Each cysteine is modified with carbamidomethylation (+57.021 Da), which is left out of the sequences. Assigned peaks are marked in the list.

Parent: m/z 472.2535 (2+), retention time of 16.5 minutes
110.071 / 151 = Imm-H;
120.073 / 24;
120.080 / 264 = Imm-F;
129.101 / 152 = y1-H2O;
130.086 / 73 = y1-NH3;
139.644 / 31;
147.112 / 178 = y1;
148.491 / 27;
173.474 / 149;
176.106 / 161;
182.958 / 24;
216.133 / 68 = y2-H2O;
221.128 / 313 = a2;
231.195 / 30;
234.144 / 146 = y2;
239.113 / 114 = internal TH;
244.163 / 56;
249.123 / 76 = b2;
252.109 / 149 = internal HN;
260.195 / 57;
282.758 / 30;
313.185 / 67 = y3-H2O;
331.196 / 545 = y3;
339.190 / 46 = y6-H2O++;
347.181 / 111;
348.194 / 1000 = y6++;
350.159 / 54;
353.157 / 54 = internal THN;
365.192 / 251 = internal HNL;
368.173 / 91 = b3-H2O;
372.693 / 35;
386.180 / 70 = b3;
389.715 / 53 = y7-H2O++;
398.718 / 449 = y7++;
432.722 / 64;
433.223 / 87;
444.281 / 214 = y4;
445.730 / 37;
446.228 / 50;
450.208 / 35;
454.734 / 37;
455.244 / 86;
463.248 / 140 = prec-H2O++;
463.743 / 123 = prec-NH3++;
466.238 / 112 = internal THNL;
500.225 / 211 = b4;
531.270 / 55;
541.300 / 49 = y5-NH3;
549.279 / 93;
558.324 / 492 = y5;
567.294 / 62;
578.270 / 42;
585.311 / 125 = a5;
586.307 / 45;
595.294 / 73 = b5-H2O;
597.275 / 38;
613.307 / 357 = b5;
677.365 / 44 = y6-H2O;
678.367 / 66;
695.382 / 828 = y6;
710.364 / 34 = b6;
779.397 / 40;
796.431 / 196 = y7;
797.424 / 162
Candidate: FTHNLPSK [very strong, 99%]
Elemental formula: C43H66N12O12
Monoisotopic mass: 942.4923 Da
Error: +0.1 ppm
Intensity explained: 80%
Bond coverage: 7 of 7
Stretches of unproven order: none

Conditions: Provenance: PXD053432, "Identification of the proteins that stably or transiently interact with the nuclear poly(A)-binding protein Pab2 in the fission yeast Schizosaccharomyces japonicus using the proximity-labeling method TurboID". Source organism: Schizosaccharomyces japonicus. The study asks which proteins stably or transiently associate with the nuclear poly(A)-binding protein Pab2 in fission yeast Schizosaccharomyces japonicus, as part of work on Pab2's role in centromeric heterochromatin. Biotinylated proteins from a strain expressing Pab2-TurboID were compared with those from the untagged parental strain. Conditions of this sample: material: vegetative cells; genotype: Pab2-TurboID fusion; treatment: bait: Pab2-TurboID proximity labeling; extract: streptavidin enrichment of biotinylated proteins. The digestion used trypsin. Run on Orbitrap Fusion, fragmented with HCD.